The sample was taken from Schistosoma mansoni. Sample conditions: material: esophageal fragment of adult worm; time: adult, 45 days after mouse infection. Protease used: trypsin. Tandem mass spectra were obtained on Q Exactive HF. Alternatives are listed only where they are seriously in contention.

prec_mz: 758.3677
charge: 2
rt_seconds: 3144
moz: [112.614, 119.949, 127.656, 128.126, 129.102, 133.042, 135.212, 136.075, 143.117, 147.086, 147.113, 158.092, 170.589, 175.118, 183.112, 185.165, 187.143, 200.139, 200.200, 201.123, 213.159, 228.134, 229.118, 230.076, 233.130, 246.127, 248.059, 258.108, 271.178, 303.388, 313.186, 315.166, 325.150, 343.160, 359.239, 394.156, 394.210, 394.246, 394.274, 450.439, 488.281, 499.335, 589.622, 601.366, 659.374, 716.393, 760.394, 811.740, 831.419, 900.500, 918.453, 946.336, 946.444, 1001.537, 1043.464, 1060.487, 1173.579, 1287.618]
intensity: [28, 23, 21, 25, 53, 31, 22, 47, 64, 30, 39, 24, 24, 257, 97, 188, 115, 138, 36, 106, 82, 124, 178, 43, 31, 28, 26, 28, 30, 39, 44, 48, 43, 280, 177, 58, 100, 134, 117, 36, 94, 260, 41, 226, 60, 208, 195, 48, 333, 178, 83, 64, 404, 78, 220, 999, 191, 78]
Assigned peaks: 175.118 -> y1+, 359.239 -> y3+, 488.281 -> y4+, 601.366 -> y5+, 716.393 -> y6+, 831.419 -> y7+, 946.444 -> y8+, 1060.487 -> y9+, 1173.579 -> y10+, 1287.618 -> y11+, 229.118 -> b2+, 343.160 -> b3+, 158.092 -> y1-NH3+, 271.178 -> y2-NH3+, 1043.464 -> y9-NH3+, 325.150 -> b3-H2O+, 201.123 -> a2+, 315.166 -> a3+, 200.139 -> internal NL-CO, 228.134 -> internal NL, 230.076 -> internal DN
Match: LDNLNDDDLEAIR
Reliability: very high, 99%
PTMs: none | Elemental formula: C62H102N18O26 | Explained intensity: 62% | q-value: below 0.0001 | Precursor neutral mass: 1514.721 Da